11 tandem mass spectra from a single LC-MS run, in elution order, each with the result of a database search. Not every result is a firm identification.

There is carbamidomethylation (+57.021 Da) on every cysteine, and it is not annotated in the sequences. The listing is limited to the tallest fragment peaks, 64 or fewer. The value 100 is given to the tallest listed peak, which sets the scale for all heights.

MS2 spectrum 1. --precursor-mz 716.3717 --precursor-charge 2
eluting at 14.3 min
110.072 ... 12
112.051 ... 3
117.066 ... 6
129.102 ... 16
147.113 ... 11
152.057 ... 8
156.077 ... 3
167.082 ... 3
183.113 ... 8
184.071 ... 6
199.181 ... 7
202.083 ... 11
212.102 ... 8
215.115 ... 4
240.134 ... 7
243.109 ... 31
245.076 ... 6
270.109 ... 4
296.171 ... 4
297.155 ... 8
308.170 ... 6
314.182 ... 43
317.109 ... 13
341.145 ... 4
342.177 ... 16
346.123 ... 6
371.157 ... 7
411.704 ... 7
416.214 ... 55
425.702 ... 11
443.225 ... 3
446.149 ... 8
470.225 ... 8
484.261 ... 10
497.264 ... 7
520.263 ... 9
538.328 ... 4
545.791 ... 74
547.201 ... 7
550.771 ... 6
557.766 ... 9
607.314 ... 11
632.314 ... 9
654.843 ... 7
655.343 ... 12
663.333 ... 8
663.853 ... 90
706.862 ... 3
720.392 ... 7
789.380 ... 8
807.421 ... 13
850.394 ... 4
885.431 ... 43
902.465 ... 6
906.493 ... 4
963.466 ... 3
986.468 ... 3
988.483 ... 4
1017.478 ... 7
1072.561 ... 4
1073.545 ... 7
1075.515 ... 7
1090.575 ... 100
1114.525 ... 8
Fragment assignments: 484.261 = y_4, 720.392 = y_6 +HV, 807.421 = y_7 +S, 906.493 = y_8 +V, 497.264 = y_9^2 +S, 1090.575 = y_10 +P, 545.791 = y_10^2, 243.109 = b_4, 342.177 = b_5 +V, 1072.561 = y_10-18, 1073.545 = y_10-17, 607.314 = b_8-18, 215.115 = a_4, 314.182 = a_5, 110.072 = immonium H
Possible sequences:
1) GAGGVPSVSHVTHAR - 90%
Modified residues: none | Calculated monoisotopic mass: 1430.7379 Da | Cleavages seen: 7 of 14 | Observed mass: 1430.729 Da

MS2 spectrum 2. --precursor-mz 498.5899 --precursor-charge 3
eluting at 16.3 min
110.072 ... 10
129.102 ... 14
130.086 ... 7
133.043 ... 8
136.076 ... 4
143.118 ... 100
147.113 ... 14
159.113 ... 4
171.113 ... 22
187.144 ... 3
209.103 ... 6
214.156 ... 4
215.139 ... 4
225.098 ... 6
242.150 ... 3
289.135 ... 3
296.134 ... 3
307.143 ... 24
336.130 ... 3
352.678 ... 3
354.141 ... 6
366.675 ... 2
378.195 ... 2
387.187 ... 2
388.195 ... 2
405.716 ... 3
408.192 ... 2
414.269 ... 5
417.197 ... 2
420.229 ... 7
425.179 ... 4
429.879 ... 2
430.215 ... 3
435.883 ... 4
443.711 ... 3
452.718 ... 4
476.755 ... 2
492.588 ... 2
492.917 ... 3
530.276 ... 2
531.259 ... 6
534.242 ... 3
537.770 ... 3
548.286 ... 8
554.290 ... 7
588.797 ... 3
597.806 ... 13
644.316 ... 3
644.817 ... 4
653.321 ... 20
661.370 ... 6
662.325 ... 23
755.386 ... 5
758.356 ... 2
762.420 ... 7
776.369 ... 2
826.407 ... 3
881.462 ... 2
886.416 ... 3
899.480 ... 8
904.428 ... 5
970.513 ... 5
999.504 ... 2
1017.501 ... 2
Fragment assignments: 147.113 = y_1 +K, 307.143 = y_2 +C, 420.229 = y_3 +I, 548.286 = y_4 +Q, 661.370 = y_5 +I, 762.420 = y_6 +T, 899.480 = y_7 +H, 970.513 = y_8 +A, 554.290 = y_9^2 +H, 597.806 = y_10^2 +S, 662.325 = y_11^2 +E, 171.113 = b_2 +GL, 387.187 = b_4 +ES, 366.675 = b_7^2 +HAH, 417.197 = b_8^2 +T, 537.770 = b_10^2 +IQ, 129.102 = y_1-18, 130.086 = y_1-17, 289.135 = y_2-18, 530.276 = y_4-18, 531.259 = y_4-17, 881.462 = y_7-18, 476.755 = y_8-18^2, 588.797 = y_10-18^2, 653.321 = y_11-18^2, 408.192 = b_8-18^2, 143.118 = a_2, 492.588 = parent-18^3, 492.917 = parent-17^3, 187.144 = int(TI-28), 209.103 = int(HA), 214.156 = int(IQ-28), 215.139 = int(TI), 225.098 = int(SH), 242.150 = int(IQ), 296.134 = int(SHA), 336.130 = int(ESH-18), 354.141 = int(ESH), 425.179 = int(ESHA), 110.072 = immonium H, 133.043 = immonium C(cam)
Possible sequences:
1) GLESHAHTIQICK - 99%
Modified residues: only the fixed ones | Calculated monoisotopic mass: 1492.7456 Da | Cleavages seen: 11 of 12 | Observed mass: 1492.748 Da

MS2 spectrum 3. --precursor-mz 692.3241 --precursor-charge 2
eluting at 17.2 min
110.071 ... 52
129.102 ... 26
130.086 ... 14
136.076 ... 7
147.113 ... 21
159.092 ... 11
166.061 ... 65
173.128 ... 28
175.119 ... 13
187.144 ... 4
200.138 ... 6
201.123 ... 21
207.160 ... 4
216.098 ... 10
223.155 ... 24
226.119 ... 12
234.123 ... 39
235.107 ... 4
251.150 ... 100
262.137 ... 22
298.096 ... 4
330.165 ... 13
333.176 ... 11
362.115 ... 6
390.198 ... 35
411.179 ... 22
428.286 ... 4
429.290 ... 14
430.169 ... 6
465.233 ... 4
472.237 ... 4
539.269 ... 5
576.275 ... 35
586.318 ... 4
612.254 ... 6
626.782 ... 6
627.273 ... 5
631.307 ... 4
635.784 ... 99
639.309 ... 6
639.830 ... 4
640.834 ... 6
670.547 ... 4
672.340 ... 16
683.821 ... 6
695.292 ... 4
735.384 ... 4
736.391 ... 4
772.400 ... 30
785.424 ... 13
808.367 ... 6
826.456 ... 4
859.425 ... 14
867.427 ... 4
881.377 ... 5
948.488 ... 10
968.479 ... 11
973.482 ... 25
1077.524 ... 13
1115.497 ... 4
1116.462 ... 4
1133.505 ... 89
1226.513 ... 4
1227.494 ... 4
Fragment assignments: 147.113 = y_1 +K, 262.137 = y_2 +D, 333.176 = y_3 +A, 390.198 = y_4 +G, 576.275 = y_5 +W, 772.400 = y_7 +PV, 859.425 = y_8 +S, 973.482 = y_9 +N, 1133.505 = y_10 +C, 635.784 = y_11^2 +H, 251.150 = b_2 +IH, 411.179 = b_3 +C, 612.254 = b_5 +NS, 808.367 = b_7 +PV, 129.102 = y_1-18, 130.086 = y_1-17, 1115.497 = y_10-18, 1116.462 = y_10-17, 626.782 = y_11-18^2, 627.273 = y_11-17^2, 223.155 = a_2, 683.821 = parent-17^2, 298.096 = int(HC), 362.115 = int(CNS), 430.169 = int(WGAD), 110.071 = immonium H, 159.092 = immonium W
Possible sequences:
1) IHCNSPVWGADK - 99%
Modified residues: only the fixed ones | Calculated monoisotopic mass: 1382.6401 Da | Cleavages seen: 10 of 11 | Observed mass: 1382.634 Da

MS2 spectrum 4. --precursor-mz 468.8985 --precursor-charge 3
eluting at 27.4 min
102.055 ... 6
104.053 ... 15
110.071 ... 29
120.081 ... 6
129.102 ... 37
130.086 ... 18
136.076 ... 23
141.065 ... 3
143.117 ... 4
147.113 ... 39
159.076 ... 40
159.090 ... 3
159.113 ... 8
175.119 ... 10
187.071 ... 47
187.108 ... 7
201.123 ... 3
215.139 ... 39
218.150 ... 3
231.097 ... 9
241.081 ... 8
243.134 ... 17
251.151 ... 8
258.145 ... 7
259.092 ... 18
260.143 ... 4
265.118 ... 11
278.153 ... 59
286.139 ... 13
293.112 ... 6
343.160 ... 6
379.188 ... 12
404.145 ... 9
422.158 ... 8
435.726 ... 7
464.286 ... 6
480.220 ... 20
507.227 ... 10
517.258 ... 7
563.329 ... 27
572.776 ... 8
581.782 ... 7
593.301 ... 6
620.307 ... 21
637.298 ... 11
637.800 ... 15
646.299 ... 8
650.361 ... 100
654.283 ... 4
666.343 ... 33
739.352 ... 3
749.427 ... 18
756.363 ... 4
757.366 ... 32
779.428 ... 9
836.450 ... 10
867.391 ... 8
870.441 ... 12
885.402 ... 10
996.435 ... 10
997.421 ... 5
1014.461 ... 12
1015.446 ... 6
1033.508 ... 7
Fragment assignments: 147.113 = y_1 +K, 278.153 = y_2 +M, 507.227 = y_4 +ND, 620.307 = y_5 +L, 757.366 = y_6 +H, 379.188 = y_6^2, 870.441 = y_7 +L, 435.726 = y_7^2, 1033.508 = y_8 +Y, 517.258 = y_8^2, 581.782 = y_9^2 +E, 646.299 = y_10^2 +E, 243.134 = b_2 +IE, 129.102 = y_1-18, 130.086 = y_1-17, 260.143 = y_2-18, 739.352 = y_6-18, 572.776 = y_9-18^2, 637.298 = y_10-18^2, 637.800 = y_10-17^2, 215.139 = a_2, 231.097 = int(EE-28), 241.081 = int(EE-18), 251.151 = int(LH), 259.092 = int(EE), 265.118 = int(EY-28), 293.112 = int(EY), 343.160 = int(LND), 404.145 = int(EEY-18), 422.158 = int(EEY), 480.220 = int(HLND), 102.055 = immonium E, 104.053 = immonium M, 110.071 = immonium H, 136.076 = immonium Y
Possible sequences:
1) IEEYLHLNDMK - 99%
Modified residues: none | Calculated monoisotopic mass: 1403.6755 Da | Cleavages seen: 9 of 10 | Observed mass: 1403.674 Da

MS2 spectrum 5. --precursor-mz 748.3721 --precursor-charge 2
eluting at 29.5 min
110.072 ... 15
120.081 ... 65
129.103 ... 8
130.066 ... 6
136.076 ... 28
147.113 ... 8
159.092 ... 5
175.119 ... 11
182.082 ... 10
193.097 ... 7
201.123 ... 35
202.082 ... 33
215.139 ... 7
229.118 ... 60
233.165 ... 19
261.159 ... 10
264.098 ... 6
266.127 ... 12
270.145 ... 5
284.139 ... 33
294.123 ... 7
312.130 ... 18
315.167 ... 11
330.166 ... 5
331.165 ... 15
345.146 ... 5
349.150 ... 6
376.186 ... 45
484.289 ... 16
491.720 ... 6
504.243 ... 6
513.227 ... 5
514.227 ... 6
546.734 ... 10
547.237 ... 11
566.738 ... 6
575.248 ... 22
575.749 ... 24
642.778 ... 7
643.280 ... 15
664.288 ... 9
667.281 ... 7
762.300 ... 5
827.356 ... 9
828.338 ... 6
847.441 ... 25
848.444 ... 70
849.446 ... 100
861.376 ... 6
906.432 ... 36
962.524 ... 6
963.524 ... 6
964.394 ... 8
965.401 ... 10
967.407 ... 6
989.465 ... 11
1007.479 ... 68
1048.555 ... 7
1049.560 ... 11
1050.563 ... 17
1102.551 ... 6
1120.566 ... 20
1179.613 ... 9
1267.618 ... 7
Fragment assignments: 147.113 = y_1 +K, 484.289 = y_4 +HTV, 906.432 = y_8, 1007.479 = y_9 +T, 504.243 = y_9^2, 1120.566 = y_10 +I, 229.118 = b_2 +DL, 376.186 = b_3 +F, 129.103 = y_1-18, 989.465 = y_9-18, 1102.551 = y_10-18, 201.123 = a_2, 110.072 = immonium H, 120.081 = immonium F, 136.076 = immonium Y
Possible sequences:
1) DLFITGSYDHTVK - 99%
Modified residues: none | Calculated monoisotopic mass: 1494.7355 Da | Cleavages seen: 6 of 12 | Observed mass: 1494.730 Da

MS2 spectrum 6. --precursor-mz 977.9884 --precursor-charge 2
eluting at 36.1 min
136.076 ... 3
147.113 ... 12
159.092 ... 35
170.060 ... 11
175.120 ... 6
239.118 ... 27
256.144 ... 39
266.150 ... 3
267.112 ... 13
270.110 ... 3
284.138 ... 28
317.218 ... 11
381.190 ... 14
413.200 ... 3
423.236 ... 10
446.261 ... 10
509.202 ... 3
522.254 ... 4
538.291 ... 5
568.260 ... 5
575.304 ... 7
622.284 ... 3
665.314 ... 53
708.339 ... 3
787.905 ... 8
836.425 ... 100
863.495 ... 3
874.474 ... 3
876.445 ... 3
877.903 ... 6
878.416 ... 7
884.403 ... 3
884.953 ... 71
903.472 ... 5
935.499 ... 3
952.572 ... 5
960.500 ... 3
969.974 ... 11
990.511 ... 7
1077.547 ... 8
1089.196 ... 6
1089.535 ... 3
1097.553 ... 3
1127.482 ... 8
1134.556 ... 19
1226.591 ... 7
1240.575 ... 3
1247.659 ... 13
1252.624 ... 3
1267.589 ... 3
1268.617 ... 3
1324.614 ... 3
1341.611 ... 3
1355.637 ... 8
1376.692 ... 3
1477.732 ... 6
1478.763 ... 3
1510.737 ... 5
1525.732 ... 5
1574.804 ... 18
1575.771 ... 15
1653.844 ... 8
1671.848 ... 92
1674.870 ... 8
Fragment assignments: 147.113 = y_1 +K, 317.218 = y_3 +GI, 446.261 = y_4 +E, 575.304 = y_5 +E, 903.472 = y_9, 990.511 = y_10 +S, 1077.547 = y_11 +S, 1134.556 = y_12 +G, 1247.659 = y_13 +L, 1376.692 = y_14 +E, 1477.732 = y_15 +T, 1574.804 = y_16 +P, 787.905 = y_16^2, 1671.848 = y_17 +P, 836.425 = y_17^2, 884.953 = y_18^2 +P, 284.138 = b_2 +WP, 381.190 = b_3 +P, 708.339 = b_6 +PTE, 1267.589 = b_13, 1653.844 = y_17-18, 876.445 = y_18-17^2, 256.144 = a_2, 522.254 = int(PPPTE), 538.291 = int(PPTEL), 159.092 = immonium W
Possible sequences:
1) WPPPTELGSSGSALEEGIK - 99%
Modified residues: none | Calculated monoisotopic mass: 1953.9684 Da | Cleavages seen: 15 of 18 | Observed mass: 1953.962 Da

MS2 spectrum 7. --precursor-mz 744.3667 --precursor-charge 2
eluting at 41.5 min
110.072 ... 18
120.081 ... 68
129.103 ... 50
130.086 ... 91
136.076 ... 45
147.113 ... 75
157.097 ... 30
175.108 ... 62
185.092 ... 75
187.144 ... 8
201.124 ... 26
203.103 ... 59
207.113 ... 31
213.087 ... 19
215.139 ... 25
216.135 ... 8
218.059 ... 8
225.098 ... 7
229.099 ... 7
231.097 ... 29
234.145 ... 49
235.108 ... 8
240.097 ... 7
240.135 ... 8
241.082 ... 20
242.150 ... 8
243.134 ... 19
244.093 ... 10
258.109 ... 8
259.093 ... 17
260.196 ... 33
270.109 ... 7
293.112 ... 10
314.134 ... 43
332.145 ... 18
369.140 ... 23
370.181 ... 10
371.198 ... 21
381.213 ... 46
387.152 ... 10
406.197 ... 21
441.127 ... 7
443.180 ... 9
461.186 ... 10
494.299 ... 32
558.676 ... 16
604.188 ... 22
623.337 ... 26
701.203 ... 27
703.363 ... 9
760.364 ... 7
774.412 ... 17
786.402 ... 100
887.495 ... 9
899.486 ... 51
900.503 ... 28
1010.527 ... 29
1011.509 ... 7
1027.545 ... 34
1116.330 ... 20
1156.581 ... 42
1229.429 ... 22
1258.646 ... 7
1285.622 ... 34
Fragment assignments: 147.113 = y_1 +K, 234.145 = y_2 +S, 381.213 = y_3 +F, 494.299 = y_4 +L, 623.337 = y_5 +E, 786.402 = y_6 +Y, 899.486 = y_7 +I, 1027.545 = y_8 +Q, 1156.581 = y_9 +E, 1285.622 = y_10 +E, 203.103 = b_2 +TT, 332.145 = b_3 +E, 461.186 = b_4 +E, 129.103 = y_1-18, 130.086 = y_1-17, 216.135 = y_2-18, 1010.527 = y_8-17, 185.092 = b_2-18, 314.134 = b_3-18, 443.180 = b_4-18, 175.108 = a_2, 207.113 = int(FS-28), 213.087 = int(TE-18), 215.139 = int(EL-28), 231.097 = int(TE), 235.108 = int(FS), 240.097 = int(EQ-18), 241.082 = int(EE-18), 242.150 = int(QI), 243.134 = int(EL), 258.109 = int(EQ), 259.093 = int(EE), 293.112 = int(YE), 369.140 = int(EEQ-18), 387.152 = int(EEQ), 406.197 = int(IYE), 120.081 = immonium F, 136.076 = immonium Y
Possible sequences:
1) TTEEQIYELFSK - 99%
Modified residues: none | Calculated monoisotopic mass: 1486.7191 Da | Cleavages seen: 10 of 11 | Observed mass: 1486.719 Da

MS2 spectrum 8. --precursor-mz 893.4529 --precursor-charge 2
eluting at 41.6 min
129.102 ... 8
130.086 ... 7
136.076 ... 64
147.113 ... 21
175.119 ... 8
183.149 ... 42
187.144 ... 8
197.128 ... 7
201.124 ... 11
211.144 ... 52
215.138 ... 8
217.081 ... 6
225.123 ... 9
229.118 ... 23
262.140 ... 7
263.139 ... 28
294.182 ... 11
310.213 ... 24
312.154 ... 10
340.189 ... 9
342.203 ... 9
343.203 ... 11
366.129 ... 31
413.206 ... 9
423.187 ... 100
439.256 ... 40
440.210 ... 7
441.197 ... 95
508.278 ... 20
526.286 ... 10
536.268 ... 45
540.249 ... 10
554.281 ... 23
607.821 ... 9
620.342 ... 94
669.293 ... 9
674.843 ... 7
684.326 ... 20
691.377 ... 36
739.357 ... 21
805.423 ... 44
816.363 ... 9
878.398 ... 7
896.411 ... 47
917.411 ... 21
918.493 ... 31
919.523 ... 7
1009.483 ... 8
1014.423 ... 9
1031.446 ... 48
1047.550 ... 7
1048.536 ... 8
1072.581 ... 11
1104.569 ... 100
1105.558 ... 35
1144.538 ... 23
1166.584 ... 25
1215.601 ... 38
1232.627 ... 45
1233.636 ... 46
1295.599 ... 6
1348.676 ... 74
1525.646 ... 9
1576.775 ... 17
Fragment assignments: 147.113 = y_1 +K, 294.182 = y_2 +F, 620.342 = y_5 +PTQ, 691.377 = y_6 +A, 805.423 = y_7 +N, 918.493 = y_8 +L, 1047.550 = y_9 +E, 1104.569 = y_10 +G, 1232.627 = y_11 +Q, 225.123 = b_2 +(pyro)-QL, 441.197 = b_4 +DT, 554.281 = b_5 +I, 739.357 = b_7 +QG, 1166.584 = b_11, 129.102 = y_1-18, 130.086 = y_1-17, 1215.601 = y_11-17, 607.821 = y_11-18^2, 423.187 = b_4-18, 536.268 = b_5-18, 197.128 = a_2, 312.154 = a_3, 413.206 = a_4, 526.286 = a_5, 187.144 = int(TI-28), 201.124 = int(LD-28), 215.138 = int(TI), 217.081 = int(DT), 229.118 = int(LD), 1233.636 = y_11 iso1
Possible sequences:
1) (pyro)-QLDTIQGELNAPTQFK - 99%
Modified residues: cyclisation to pyroglutamate on the N-terminus | Calculated monoisotopic mass: 1784.8945 Da | Cleavages seen: 11 of 15 | Observed mass: 1784.891 Da

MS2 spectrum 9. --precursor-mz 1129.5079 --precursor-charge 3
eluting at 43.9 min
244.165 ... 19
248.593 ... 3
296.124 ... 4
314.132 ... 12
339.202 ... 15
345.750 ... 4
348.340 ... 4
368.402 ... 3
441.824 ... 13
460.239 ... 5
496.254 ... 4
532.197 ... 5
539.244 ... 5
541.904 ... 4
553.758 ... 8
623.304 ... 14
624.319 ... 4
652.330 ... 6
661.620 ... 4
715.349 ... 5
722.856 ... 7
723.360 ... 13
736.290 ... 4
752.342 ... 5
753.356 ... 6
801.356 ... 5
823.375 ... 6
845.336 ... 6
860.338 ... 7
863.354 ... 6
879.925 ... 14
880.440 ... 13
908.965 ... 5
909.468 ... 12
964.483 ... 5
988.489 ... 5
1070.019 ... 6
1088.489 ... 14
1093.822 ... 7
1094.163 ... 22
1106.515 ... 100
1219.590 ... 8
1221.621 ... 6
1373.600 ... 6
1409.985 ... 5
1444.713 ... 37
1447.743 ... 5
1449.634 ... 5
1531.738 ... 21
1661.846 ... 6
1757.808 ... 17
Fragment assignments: 244.165 = y_2 +PK, 460.239 = y_4 +SE, 623.304 = y_5 +Y, 752.342 = y_6 +E, 823.375 = y_7 +A, 1106.515 = y_9 +PW, 553.758 = y_9^2, 1219.590 = y_10 +L, 1444.713 = y_12 +PQ, 722.856 = y_12^2, 1531.738 = y_13 +S, 1757.808 = y_15 +PE, 1088.489 = y_9-18, 532.197 = b_5-18, 296.124 = int(SPE-18), 314.132 = int(SPE), 339.202 = int(PQL), 539.244 = int(PESPQ), 652.330 = int(PESPQL), 723.360 = y_12^2 iso1
Possible sequences:
1) SEGFELYNNSTQNGSPESPQLPWAEYSEPK picked at isotope +1 - 50%
2) SEGFELYNNSTQN(deam)GSPESPQLPWAEYSEPK - 25%
3) SEGFELYN(deam)NSTQNGSPESPQLPWAEYSEPK - 5%
4) SEGFELYNN(deam)STQNGSPESPQLPWAEYSEPK - 5%
5) another sequence or form - 15%
Observed mass: 3385.502 Da (M+1 peak)

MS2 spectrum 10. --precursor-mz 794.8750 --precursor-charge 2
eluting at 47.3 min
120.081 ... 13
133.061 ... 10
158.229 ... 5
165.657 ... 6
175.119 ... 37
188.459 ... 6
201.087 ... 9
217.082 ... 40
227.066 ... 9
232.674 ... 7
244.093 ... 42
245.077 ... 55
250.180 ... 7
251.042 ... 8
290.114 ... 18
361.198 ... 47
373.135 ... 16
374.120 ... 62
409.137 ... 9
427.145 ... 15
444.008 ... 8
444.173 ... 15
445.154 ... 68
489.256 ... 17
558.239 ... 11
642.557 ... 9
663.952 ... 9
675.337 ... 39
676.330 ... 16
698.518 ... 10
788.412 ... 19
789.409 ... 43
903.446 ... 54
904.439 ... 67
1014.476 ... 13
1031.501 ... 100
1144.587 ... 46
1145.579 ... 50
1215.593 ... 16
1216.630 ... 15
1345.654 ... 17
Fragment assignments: 175.119 = y_1 +R, 361.198 = y_2 +W, 489.256 = y_3 +Q, 675.337 = y_4 +W, 788.412 = y_5 +L, 903.446 = y_6 +D, 1031.501 = y_7 +Q, 1144.587 = y_8 +I, 245.077 = b_2 +DQ(deam), 374.120 = b_3 +E, 445.154 = b_4 +A, 558.239 = b_5 +I, 1014.476 = y_7-17, 227.066 = b_2-18, 427.145 = b_4-18, 217.082 = a_2, 201.087 = int(EA), 244.093 = int(QD)
Possible sequences:
1) DQ(deam)EAIQDLWQWR - 98%
Modified residues: deamidation on Q2 | Calculated monoisotopic mass: 1587.7318 Da | Cleavages seen: 10 of 11 | Observed mass: 1587.735 Da

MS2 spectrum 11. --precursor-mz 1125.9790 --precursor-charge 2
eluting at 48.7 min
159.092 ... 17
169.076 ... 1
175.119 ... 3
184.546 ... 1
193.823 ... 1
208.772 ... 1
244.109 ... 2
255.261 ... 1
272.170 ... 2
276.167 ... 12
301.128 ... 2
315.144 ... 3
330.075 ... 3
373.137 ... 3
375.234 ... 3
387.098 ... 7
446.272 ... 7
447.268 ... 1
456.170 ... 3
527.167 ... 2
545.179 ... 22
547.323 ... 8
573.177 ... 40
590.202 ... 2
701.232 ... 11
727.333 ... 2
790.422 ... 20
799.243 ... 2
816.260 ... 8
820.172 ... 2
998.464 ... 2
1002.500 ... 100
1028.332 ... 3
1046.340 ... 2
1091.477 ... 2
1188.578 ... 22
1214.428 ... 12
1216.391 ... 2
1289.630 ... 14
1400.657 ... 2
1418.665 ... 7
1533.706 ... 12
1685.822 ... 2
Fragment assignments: 175.119 = y_1 +R, 276.167 = y_2 +T, 375.234 = y_3 +V, 446.272 = y_4 +A, 547.323 = y_5 +T, 790.422 = y_7 +GW, 1002.500 = y_9 +PD, 1188.578 = y_10 +W, 1289.630 = y_11 +T, 1418.665 = y_12 +E, 1533.706 = y_13 +D, 590.202 = b_5, 1400.657 = y_12-18, 701.232 = b_6-17, 816.260 = b_7-17, 244.109 = int(GW), 301.128 = int(GGW), 315.144 = int(WQ), 373.137 = int(QDE), 159.092 = immonium W
Possible sequences:
1) CEGGWQDETWPDGWTAVTR - 99%
Modified residues: only the fixed ones | Calculated monoisotopic mass: 2249.9436 Da | Cleavages seen: 12 of 18 | Observed mass: 2249.943 Da

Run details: Origin (species): Homo sapiens. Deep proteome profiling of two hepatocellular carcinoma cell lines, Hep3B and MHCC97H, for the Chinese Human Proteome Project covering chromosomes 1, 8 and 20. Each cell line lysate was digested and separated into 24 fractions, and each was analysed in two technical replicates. Sample conditions: run type: fraction series; strain: Hep3B; material: cells; health: hepatocellular carcinoma; method: Q Exactive, data-dependent LC-MS/MS; fraction: fraction 4. Fragmentation by HCD.